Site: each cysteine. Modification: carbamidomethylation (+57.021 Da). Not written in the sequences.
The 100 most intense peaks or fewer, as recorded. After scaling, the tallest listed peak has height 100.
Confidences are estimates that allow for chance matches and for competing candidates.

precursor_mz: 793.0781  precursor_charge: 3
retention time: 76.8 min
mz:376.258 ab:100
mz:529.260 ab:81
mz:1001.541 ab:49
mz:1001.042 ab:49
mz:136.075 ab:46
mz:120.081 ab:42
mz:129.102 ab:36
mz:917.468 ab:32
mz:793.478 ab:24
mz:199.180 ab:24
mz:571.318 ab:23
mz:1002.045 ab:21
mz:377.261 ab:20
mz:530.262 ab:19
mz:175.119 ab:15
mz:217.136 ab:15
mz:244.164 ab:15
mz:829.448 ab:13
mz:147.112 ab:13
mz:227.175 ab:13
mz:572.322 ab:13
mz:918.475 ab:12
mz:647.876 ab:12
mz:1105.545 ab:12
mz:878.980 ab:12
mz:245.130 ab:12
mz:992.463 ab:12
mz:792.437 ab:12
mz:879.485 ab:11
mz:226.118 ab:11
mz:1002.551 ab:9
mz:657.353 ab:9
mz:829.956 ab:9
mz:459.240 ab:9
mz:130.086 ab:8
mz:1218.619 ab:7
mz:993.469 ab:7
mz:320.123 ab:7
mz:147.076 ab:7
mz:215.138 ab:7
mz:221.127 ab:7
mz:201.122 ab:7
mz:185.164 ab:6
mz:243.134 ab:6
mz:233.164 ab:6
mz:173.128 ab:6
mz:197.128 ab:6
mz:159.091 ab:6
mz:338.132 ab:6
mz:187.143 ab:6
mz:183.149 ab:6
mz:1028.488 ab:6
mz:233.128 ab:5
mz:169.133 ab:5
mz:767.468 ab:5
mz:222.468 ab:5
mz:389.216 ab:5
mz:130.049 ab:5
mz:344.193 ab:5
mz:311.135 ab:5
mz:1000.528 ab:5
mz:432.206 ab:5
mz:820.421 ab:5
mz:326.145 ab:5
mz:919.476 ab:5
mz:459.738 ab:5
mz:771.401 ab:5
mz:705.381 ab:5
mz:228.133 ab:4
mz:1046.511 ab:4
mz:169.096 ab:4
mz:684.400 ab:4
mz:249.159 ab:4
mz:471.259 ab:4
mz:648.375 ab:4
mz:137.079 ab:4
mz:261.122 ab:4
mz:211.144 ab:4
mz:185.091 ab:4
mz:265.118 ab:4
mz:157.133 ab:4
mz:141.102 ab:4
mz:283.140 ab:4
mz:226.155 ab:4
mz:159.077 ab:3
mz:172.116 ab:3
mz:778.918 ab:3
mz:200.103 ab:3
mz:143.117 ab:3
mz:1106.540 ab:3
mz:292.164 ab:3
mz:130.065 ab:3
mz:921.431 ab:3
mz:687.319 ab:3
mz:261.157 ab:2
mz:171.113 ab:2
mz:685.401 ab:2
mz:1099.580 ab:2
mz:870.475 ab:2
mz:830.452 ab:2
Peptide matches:
* GADKVN[Deamidated]TFSALLLEPYKPPSTQ 95%
Formula: C108H169N25O35; Monoisotopic mass: 2376.2213 Da; Backbone bonds with an ion: 13 of 21; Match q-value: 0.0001; Organism: Mus musculus
Interpreted peaks:
| m/z | ion |
|---|---|
| 120.08 | immonium F |
| 130.05 | y1-17 |
| 136.08 | immonium Y |
| 137.08 | immonium Y 13C |
| 147.08 | y1 |
| 389.22 | PYK internal |
| 432.21 | y4 |
| 459.24 | y8^2 |
| 459.74 | y8^2 13C |
| 471.26 | b5 |
| 529.26 | y5 |
| 530.26 | y5 13C |
| 657.35 | y6 |
| 687.32 | b7 |
| 820.42 | y7 |
| 917.47 | y8 |
| 918.48 | y8 13C |
| 919.48 | y8 13C2 |
| 921.43 | b9 |
| 992.46 | b10 |
| 993.47 | b10 13C |
| 1028.49 | y9-18 |
| 1046.51 | y9 |
| 1105.55 | b11 |
| 1106.54 | b11 13C |
| 1218.62 | b12 |

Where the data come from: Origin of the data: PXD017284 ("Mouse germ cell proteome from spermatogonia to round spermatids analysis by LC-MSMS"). Sample: Mus musculus. Conditions of this sample: material: male germ cells; fraction: fraction 4. The sample was digested using trypsin. The instrument in this experiment was Q Exactive HF; ions were fragmented by HCD.